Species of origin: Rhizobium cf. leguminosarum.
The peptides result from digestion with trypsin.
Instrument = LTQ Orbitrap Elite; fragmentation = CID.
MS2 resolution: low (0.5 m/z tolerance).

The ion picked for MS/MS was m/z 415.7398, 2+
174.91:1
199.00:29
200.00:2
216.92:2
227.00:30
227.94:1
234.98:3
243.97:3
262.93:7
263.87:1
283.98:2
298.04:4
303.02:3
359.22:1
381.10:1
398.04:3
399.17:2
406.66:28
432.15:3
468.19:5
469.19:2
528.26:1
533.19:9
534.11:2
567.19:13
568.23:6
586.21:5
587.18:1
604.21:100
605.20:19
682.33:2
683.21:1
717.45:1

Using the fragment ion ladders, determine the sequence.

Precursor m/z = 415.7398, charge = 2+, neutral mass = 829.465 Da.

The y-ion series, read from the C-terminus, with a start of 19.018 (water plus a proton):
y2 303.02: +284.00 = a mass that would fit F + H, or H + M(+15.99), or K/Q + R
y3 432.15: +129.13 = E
y4 533.19: +101.04 = T
y5 604.21: +71.02 = A
Last y -> MH+ (whole peptide): 226.26 = a mass that would fit E + P, or L/I + L/I

Reading the b ions from the N-terminus, with a proton (1.007) as the start:
b2 227.00: +225.99 = a mass that would fit E + P, or L/I + L/I
b3 298.04: +71.04 = A
b4 399.17: +101.13 = T
b5 528.26: +129.09 = E
Remaining mass between the last b ion and MH+ - H2O: 284.20 = a mass that would fit F + H, or H + M(+15.99), or K/Q + R

These steps get as far as (225.99 Da)ATE(284.00 Da), leaving the gaps open.

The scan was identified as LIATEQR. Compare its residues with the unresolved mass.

LI weighs 226.168, for the gap of 225.99.
QR weighs 284.160, for the gap of 284.00.
Peptide mass: 829.466 Da (calculated).

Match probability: 99%
Explained peaks: 604.21: y5, 227.00: b2, 199.00: a2, 406.66: prec-H2O++, 605.20: y5 isotope, 533.19: y4, 586.21: y5-H2O, 298.04: b3, 432.15: y3, 303.02: y2, 399.17: b4, 534.11: y4 isotope, 528.26: b5